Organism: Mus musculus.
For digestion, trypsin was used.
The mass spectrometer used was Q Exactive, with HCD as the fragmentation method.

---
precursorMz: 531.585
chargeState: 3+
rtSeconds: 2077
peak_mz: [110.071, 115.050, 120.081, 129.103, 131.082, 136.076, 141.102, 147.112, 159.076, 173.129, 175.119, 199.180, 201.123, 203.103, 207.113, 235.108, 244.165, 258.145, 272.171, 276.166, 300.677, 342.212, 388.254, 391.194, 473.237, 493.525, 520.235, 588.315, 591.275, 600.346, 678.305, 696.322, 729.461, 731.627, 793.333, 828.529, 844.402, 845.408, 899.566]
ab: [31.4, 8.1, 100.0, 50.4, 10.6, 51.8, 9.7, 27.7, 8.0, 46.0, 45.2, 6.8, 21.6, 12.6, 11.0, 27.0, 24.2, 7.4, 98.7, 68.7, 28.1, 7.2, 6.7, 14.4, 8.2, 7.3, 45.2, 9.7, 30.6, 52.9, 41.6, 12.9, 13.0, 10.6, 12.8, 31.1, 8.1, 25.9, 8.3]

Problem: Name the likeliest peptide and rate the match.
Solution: TEK(gg)VDLDSAEDTR
Estimated probability: 99%
Close rivals: none close

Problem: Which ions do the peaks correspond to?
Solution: 175.119 y1, 203.103 a2, 276.166 y2, 391.194 y3, 473.237 b3, 520.235 y4, 591.275 y5, 678.305 y6, 793.333 y7

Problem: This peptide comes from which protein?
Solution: DENN domain-containing protein 4C (Dennd4c, A6H8H2), residues 660 to 672.

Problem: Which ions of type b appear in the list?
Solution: b3.

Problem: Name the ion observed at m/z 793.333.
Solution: That peak, m/z 793.333, is y7: the last 7 residues (DSAEDTR), charge 1+.

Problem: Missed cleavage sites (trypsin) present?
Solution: Zero missed sites.